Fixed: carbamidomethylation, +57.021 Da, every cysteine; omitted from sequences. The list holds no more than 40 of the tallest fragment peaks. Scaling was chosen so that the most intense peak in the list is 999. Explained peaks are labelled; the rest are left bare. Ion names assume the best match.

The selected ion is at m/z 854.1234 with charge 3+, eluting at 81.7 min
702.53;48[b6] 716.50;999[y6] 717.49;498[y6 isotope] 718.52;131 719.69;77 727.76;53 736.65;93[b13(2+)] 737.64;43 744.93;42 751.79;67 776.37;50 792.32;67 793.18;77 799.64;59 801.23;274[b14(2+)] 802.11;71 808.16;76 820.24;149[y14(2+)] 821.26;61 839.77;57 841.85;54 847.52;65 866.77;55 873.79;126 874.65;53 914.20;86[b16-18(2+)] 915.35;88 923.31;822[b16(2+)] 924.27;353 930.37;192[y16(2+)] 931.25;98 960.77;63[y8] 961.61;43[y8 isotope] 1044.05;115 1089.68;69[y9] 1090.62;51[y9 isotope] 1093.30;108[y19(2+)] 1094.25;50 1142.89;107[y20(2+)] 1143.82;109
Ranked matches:
1. LYVVNLYGPTHTLELMPPDIFK: strong
Modifications: none
Precursor mass error: +1.4 ppm
Intensity explained: 63%
Cleavages seen: 7 of 21
Observed mass: 2559.348 Da
Order not shown by the fragments: L1-Y2, V4-L6, Y7-G8, P9-L13, L15-M16, P17-K22

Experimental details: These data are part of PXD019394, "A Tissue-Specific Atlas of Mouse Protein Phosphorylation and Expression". The sample analysed here came from Mus musculus. Enzyme: trypsin. Spectra were acquired by CID fragmentation; the instrument was LTQ Orbitrap. Expect fragment mass errors of up to 0.5 m/z.